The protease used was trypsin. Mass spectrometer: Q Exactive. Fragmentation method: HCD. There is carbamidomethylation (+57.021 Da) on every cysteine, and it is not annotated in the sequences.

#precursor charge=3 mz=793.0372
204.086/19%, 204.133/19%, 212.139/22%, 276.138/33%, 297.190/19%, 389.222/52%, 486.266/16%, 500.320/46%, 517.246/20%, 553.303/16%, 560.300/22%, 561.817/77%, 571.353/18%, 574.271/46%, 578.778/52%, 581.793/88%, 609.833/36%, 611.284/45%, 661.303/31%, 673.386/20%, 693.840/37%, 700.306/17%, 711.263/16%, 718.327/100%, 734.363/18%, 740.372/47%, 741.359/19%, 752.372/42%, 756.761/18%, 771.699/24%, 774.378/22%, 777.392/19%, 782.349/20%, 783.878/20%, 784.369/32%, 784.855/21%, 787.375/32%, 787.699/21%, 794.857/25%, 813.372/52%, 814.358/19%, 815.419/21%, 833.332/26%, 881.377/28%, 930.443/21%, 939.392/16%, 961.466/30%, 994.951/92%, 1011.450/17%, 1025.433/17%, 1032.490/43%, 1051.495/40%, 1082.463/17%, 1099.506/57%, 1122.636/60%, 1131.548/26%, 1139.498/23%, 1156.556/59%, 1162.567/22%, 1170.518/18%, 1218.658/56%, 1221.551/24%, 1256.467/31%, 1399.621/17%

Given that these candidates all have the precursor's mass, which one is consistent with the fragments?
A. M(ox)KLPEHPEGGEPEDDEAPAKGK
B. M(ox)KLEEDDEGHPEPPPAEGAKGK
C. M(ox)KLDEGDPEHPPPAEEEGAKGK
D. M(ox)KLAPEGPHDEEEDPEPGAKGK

A fits best. How many b and y ions does each candidate match? 18 for A, 5 for B, 5 for C and 9 for D.

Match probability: 99%
What each peak is:
y2: 204.133
y5: 500.320
y6: 571.353
y8: 815.419
y9: 930.443
y11: 1156.556
y11 2+: 578.778
y14: 1399.621
y16 2+: 813.372
y19 2+: 994.951
y20 2+: 1051.495
b2: 276.138
b3: 389.222
b4: 486.266
b6: 752.372
b11: 1221.551
b11 2+: 611.284
b17 2+: 939.392
b2-CH4SO: 212.139
b6-H2O: 734.363
parent-CH4SO 3+: 771.699
parent-NH3 3+: 787.375
int. PAK: 297.190